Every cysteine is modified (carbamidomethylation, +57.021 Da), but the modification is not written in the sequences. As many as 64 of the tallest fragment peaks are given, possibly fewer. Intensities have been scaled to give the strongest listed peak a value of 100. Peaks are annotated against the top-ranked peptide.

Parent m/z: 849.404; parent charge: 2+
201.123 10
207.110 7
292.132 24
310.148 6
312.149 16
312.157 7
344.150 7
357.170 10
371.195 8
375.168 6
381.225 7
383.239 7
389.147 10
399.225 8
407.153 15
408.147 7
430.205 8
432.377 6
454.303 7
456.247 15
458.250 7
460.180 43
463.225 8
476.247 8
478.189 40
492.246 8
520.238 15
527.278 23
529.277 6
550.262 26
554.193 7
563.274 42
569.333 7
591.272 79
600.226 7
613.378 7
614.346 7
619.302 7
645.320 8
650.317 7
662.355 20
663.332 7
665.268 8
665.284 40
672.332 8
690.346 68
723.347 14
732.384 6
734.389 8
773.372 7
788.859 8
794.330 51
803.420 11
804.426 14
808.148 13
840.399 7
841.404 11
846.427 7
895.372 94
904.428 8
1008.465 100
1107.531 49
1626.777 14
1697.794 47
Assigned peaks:
mz,ion
463.225,y4
550.262,y5
665.284,y6
794.330,y7
895.372,y8
1008.465,y9
1107.531,y10
1626.777,y15
292.132,b3
478.189,b5
591.272,b6
690.346,b7
803.420,b8
723.347,y14-H2O²⁺
460.180,b5-H2O
672.332,b7-H2O
207.110,a2
840.399,precursor-H2O²⁺
1697.794,precursor
407.153,YGAD internal
Top hit: AYGADIVLTEDSQGMK
Confidence: probable
Mods: none | Molecular formula: C72H116N18O27S | Calculated mass: 1696.7978 Da | Matched intensity: 63% | Backbone bonds with an ion: 10 of 15 | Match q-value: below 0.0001 | From protein: cysteine synthase (Amuc_1301, B2URP0) | Residues: 110-125 | Residues whose order the peaks leave open: Y2-G3, A4-D5, Q13-K16

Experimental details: Material from Akkermansia muciniphila ATCC BAA-835 was analysed. The sample: strain: ATCC BAA-835; treatment: monoculture; medium: BHI base medium; material: cell pellet; time: 24 h. Digested with trypsin. The mass spectrometer was timsTOF Pro.